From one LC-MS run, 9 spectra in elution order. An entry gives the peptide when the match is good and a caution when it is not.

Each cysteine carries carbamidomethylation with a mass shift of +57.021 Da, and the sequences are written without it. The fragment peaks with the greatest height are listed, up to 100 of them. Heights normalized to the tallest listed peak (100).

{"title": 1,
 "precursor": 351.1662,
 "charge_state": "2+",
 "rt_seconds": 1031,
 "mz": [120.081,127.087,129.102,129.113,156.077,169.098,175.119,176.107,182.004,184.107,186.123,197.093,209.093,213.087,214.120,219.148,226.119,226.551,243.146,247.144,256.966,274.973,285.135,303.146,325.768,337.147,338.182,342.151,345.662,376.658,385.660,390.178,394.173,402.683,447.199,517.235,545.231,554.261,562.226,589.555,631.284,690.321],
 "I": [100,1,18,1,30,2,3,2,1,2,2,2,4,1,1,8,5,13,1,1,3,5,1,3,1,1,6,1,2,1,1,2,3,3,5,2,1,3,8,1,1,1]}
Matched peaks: nothing assigned
Hits: unknown

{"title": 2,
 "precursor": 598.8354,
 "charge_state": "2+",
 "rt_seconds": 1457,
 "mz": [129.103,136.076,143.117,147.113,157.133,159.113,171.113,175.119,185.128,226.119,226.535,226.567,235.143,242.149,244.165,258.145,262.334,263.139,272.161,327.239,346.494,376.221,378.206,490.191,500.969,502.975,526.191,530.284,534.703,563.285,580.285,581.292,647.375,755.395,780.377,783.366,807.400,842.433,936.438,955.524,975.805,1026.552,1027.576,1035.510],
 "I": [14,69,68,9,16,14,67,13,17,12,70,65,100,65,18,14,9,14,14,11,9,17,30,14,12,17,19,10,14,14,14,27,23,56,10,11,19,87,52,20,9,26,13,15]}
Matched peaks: nothing assigned
Hits: no peptide assigned

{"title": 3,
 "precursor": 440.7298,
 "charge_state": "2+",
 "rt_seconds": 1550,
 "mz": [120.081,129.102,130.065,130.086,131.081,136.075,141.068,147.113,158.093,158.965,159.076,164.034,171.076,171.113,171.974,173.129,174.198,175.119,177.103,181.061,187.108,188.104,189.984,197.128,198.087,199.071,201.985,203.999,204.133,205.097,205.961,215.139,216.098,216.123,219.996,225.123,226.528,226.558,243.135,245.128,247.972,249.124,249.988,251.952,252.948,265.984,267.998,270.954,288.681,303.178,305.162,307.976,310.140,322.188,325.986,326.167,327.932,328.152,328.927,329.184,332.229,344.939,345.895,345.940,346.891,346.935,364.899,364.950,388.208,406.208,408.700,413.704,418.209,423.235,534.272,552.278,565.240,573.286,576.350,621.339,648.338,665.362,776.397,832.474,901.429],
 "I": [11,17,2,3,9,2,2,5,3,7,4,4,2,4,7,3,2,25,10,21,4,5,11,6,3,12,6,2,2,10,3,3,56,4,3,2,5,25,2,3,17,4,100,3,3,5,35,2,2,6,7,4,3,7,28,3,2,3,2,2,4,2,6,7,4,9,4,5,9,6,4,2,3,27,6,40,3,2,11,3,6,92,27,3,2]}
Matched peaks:
| m/z | ion |
|---|---|
| 175.119 | y1 +R |
| 322.188 | y2 +F |
| 423.235 | y3 +T |
| 552.278 | y4 +E |
| 665.362 | y5 +L |
| 216.098 | b2 +SQ |
| 329.184 | b3 +L |
| 158.093 | y1-NH3 |
| 305.162 | y2-NH3 |
| 406.208 | y3-NH3 |
| 534.272 | y4-H2O |
| 648.338 | y5-NH3 |
| 776.397 | y6-NH3 |
| 388.208 | y6-H2O(2+) |
| 198.087 | b2-H2O |
| 199.071 | b2-NH3 |
| 188.104 | a2 |
| 215.139 | internal LE-CO |
| 225.123 | internal LE-H2O |
| 243.135 | internal LE |
| 249.124 | internal TF |
| 120.081 | F immonium |
Hits: {"SQLETFR": "fairly confident"}

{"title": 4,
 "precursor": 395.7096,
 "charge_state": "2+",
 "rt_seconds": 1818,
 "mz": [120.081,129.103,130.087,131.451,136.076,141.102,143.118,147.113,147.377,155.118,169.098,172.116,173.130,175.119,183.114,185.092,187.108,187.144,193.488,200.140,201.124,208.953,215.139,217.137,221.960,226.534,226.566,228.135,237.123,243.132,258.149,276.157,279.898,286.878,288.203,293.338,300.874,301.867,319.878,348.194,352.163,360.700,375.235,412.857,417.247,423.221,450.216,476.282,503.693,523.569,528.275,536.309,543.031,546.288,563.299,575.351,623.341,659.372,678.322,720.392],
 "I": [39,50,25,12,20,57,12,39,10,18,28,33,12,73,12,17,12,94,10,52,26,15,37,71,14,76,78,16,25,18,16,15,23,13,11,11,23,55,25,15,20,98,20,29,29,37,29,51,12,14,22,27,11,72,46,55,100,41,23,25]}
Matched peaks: nothing assigned
Hits: unidentified

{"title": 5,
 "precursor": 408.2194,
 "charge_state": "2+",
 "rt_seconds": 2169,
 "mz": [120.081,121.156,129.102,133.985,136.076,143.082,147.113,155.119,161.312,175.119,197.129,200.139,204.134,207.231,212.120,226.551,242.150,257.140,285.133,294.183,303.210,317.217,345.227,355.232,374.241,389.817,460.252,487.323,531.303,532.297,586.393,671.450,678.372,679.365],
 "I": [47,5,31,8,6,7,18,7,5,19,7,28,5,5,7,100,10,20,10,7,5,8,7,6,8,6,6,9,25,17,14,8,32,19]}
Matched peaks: nothing assigned
Hits: not identified

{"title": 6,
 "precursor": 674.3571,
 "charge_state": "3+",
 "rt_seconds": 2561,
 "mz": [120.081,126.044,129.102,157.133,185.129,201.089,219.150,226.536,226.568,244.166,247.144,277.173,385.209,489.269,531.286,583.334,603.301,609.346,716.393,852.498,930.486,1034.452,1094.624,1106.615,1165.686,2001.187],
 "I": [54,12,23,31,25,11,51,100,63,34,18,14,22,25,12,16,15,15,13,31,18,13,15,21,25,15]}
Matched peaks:
| m/z | ion |
|---|---|
| 489.269 | y5 |
| 603.301 | y6 +N |
| 716.393 | y7 +I |
| 930.486 | y9 +DV |
| 247.144 | b2 +FV |
| 129.102 | y1-H2O |
| 219.150 | a2 |
| 120.081 | F immonium |
Hits: {"FVEGSTQKTIDVINPSTGK": "fairly confident"}

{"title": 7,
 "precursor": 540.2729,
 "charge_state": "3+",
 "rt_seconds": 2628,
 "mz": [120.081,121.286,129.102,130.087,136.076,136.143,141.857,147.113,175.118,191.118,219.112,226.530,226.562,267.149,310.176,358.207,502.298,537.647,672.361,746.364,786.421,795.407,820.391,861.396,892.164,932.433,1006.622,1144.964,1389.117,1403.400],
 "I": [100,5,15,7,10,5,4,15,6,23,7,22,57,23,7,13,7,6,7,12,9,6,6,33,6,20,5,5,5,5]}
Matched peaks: nothing assigned
Hits: unassigned

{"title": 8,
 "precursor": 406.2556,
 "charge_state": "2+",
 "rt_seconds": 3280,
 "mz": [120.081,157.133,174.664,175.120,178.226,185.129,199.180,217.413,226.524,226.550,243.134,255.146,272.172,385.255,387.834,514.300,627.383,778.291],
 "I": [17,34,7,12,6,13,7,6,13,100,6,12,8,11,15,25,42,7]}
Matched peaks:
| m/z | ion |
|---|---|
| 175.120 | y1 +R |
| 272.172 | y2 +P |
| 385.255 | y3 +L |
| 514.300 | y4 +E |
| 627.383 | y5 +L |
| 185.129 | b2 +AL |
| 255.146 | y2-NH3 |
| 157.133 | a2 |
| 243.134 | internal LE |
Hits: {"ALLELPR": "fairly confident"}

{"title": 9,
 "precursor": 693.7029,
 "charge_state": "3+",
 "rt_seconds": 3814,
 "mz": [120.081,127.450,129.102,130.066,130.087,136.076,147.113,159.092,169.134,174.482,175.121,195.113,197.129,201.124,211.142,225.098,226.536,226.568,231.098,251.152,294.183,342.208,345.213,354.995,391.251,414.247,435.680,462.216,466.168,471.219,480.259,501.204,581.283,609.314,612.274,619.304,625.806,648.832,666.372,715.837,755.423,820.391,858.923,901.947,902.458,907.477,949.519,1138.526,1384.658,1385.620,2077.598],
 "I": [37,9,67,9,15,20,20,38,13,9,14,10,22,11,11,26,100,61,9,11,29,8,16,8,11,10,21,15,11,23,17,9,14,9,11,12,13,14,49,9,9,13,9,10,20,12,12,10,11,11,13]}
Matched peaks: nothing assigned
Hits: unassigned

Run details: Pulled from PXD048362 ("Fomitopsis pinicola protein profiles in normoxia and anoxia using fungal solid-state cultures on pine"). The material is from Fomitopsis pinicola. The digesting enzyme was trypsin. The measurements were made on Orbitrap Exploris 480.